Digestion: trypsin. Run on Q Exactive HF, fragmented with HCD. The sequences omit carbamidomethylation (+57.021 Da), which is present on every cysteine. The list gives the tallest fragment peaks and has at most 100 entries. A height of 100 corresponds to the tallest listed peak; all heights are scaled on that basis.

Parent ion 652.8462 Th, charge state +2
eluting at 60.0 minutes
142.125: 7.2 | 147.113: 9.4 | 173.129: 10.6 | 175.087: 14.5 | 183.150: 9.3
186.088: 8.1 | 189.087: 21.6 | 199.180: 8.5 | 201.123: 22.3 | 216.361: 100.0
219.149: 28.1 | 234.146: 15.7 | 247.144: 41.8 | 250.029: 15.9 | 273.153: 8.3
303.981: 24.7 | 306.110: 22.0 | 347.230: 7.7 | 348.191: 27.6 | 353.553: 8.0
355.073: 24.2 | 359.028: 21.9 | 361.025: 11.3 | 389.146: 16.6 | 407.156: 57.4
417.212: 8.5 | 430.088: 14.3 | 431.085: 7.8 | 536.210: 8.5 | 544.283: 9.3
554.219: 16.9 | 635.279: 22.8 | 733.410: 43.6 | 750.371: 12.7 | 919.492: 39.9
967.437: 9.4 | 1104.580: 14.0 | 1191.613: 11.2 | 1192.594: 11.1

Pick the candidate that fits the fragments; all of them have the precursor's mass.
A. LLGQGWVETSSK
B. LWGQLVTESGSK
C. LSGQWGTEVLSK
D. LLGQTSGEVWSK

Answer: C
In terms of matched b and y ions, the counts are 3 for A, 3 for B, 8 for C and 3 for D.

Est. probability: 99%
Fragment ions: 147.113 -> y1 | 234.146 -> y2 | 347.230 -> y3 | 733.410 -> y7 | 919.492 -> y8 | 1104.580 -> y10 | 1191.613 -> y11 | 201.123 -> b2 | 544.283 -> y10-NH3 2+ | 173.129 -> a2